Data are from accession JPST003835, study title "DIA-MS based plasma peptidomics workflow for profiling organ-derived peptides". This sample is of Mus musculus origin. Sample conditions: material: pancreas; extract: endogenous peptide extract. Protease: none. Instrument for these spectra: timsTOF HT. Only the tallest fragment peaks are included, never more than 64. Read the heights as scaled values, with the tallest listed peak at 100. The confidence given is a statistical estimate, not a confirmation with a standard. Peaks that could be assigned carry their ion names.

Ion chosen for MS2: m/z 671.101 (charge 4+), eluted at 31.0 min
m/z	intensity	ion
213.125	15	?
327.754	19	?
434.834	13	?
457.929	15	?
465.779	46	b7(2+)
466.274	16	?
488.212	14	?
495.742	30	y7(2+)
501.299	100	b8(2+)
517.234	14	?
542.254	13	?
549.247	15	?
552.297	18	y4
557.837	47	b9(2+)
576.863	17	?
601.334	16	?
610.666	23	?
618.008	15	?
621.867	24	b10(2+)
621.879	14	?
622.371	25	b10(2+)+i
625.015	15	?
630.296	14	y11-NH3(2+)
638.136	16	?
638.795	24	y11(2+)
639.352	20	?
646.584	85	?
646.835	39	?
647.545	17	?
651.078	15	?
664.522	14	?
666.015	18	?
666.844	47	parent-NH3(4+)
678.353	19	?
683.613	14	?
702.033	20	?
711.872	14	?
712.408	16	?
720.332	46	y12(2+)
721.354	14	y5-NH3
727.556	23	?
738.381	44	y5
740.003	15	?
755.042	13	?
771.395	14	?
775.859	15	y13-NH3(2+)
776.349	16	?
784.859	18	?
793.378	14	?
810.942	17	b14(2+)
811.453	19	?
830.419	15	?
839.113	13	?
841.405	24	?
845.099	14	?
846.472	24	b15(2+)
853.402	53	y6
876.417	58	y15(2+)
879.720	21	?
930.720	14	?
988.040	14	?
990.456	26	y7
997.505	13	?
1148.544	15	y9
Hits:
1) RFQKELKAIQYGASAHDWMFRV: 99%
PTMs: none
Matched intensity: 46%
Bonds covered: 11 of 21
Protein: Branched-chain-amino-acid aminotransferase, mitochondrial (Bcat2, O35855)
Protein positions: 372-393
Neutral mass: 2680.375 Da